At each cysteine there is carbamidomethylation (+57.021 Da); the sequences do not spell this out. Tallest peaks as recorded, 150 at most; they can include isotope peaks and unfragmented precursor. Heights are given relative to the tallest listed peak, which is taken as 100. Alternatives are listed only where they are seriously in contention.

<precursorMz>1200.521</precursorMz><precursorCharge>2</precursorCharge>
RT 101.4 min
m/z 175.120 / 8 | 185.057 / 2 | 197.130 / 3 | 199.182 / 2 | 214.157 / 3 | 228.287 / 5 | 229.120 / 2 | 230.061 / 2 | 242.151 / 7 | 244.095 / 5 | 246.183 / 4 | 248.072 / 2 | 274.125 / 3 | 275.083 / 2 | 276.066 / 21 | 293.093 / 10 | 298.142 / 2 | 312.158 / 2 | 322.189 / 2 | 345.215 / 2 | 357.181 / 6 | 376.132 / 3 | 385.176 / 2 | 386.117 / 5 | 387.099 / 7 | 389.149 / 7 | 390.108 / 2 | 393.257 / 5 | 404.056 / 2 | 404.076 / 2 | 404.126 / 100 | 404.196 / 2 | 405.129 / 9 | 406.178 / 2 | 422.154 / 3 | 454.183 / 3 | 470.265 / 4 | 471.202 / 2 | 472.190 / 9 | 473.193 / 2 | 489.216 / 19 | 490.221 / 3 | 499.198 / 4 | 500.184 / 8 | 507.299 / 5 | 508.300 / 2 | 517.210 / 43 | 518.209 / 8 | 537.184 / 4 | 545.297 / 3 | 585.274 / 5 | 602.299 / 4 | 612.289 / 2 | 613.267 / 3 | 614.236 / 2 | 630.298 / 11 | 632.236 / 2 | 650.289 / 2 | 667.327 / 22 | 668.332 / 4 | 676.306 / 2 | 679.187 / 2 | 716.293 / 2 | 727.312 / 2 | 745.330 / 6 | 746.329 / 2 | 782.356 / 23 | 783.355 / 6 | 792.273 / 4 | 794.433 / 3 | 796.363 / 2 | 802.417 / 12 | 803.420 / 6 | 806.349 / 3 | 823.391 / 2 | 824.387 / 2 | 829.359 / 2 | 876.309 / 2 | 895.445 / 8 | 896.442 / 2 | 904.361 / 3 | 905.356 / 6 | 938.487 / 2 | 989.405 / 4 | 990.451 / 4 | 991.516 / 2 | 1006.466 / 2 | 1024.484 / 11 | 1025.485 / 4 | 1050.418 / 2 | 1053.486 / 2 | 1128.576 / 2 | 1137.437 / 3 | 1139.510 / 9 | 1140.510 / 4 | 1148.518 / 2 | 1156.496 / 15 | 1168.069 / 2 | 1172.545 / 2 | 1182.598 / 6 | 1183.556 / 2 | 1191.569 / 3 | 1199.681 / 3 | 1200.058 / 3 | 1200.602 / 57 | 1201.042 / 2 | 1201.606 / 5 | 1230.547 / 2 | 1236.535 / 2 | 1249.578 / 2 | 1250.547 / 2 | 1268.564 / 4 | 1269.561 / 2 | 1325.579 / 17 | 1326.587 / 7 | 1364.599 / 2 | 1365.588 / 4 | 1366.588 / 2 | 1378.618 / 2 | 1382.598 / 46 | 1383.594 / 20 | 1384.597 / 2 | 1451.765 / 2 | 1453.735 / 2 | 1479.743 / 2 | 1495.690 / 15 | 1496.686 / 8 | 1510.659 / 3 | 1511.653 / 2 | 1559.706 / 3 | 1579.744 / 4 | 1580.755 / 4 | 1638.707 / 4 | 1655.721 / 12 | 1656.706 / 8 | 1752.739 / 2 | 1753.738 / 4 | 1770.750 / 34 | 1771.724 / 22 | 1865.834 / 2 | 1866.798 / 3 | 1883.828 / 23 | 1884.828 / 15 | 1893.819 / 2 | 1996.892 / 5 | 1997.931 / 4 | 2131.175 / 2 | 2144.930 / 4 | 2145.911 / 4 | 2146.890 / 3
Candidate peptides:
* CDQIIDCLGGEDEIDCNFVK, probability 0.99
Mods: only the fixed ones; Formula: C98H154N26O38S3; Matched intensity: 68%; Observed mass: 2399.027 Da; Stretches of unproven order: C1-D2, V19-K20
Interpreted peaks:
* 404.126 = b3
* 1382.598 = y12
* 517.210 = b4
* 1770.750 = y15
* 782.356 = y6
* 1883.828 = y16
* 667.327 = y5
* 276.066 = b2
* 1383.594 = y12 isotope
* 489.216 = a4
* 1325.579 = y11
* 1884.828 = y16 isotope
* 1495.690 = y13
* 1655.721 = y14
* 1024.484 = y8
* 630.298 = b5
* 1139.510 = y9
* 405.129 = b3 isotope
* 895.445 = y7
* 1496.686 = y13 isotope
* 500.184 = b4-NH3
* 518.209 = b4 isotope
* 387.099 = b3-NH3
* 1326.587 = y11 isotope
* 389.149 = int. IDC
* 242.151 = int. QI
* 357.181 = int. DQI
* 745.330 = b6
* 905.356 = b7
* 783.355 = y6 isotope
* 507.299 = y4
* 1996.892 = y17
* 244.095 = int. DQ
* 393.257 = y3
* 386.117 = b3-H2O
* 1268.564 = y10
* 668.332 = y5 isotope
* 246.183 = y2
* 499.198 = b4-H2O
* 1365.588 = y12-NH3
* 470.265 = int. DQII
* 990.451 = y17-NH3^2+
* 1753.738 = y15-NH3
* 1638.707 = y14-NH3
* 537.184 = int. DCNF
* 1140.510 = y9 isotope
* 602.299 = a5
* 1025.485 = y8 isotope
* 422.154 = int. CNF
* 613.267 = b5-NH3
* 214.157 = int. QI-CO
* 376.132 = a3
* 490.221 = a4 isotope
* 274.125 = int. CL
* 1866.798 = y16-NH3
* 1752.739 = y15-H2O
* 1250.547 = y10-H2O
* 1366.588 = y12-NH3 isotope
* 1865.834 = y16-H2O
* 1364.599 = y12-H2O
* 1269.561 = y10 isotope
* 473.193 = int. DEID
* 896.442 = y7 isotope
* 275.083 = int. CN
* 390.108 = int. DCN
* 1384.597 = y12 2nd isotope
* 229.120 = int. ID
* 1006.466 = y8-H2O
* 508.300 = y4 isotope
* 248.072 = a2
* 746.329 = b6 isotope
* 727.312 = b6-H2O
* 612.289 = b5-H2O

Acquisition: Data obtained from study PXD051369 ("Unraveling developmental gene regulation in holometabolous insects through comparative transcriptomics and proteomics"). Source species: Bombyx mori. Digestion of the proteins employed trypsin. Spectra from Orbitrap Exploris 480, fragmentation method HCD.